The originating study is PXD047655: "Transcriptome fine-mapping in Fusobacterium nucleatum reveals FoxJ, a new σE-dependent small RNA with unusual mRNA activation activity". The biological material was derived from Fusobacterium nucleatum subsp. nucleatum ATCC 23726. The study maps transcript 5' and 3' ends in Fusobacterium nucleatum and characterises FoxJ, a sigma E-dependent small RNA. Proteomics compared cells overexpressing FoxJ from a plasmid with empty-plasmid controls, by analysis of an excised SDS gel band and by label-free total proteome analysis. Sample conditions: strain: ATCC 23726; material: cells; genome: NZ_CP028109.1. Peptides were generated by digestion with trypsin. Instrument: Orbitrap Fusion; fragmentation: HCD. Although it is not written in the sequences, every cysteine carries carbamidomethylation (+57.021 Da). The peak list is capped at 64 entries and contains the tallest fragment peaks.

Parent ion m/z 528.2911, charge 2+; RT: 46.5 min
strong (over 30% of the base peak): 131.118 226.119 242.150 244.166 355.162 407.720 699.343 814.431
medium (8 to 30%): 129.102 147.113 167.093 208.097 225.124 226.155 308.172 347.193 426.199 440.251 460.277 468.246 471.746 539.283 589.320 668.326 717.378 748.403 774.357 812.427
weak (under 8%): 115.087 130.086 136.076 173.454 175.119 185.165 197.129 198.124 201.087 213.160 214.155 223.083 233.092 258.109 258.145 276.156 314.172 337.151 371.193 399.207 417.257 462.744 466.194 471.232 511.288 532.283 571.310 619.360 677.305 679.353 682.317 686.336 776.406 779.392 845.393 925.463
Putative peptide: LQPQEIAEK
ID confidence: 99%
Competing matches: n/a
Modified residues: none
Precursor mass error: +1.7 ppm
Matched intensity: 54%
Bonds covered: 8 of 8
Species: Fusobacterium nucleatum
Measured neutral mass: 1054.568 Da
Order not shown by the fragments: none
Fragment matches:
y1 147.113
y2 276.156
y3 347.193
y4 460.277
y5 589.320
y6 717.378
y7 814.431
y7^2 407.720
y8^2 471.746
b2 242.150
y1-H2O 129.102
y1-NH3 130.086
y2-H2O 258.145
y5-H2O 571.310
y7-NH3^2 399.207
y8-NH3 925.463
y8-H2O^2 462.744
b2-NH3 225.124
a2 214.155
int. EIA 314.172
int. PQE-H2O 337.151
int. PQE 355.162
int. QEI 371.193
int. PQEI 468.246
int. PQEIA 539.283
int. PQEIAE 668.326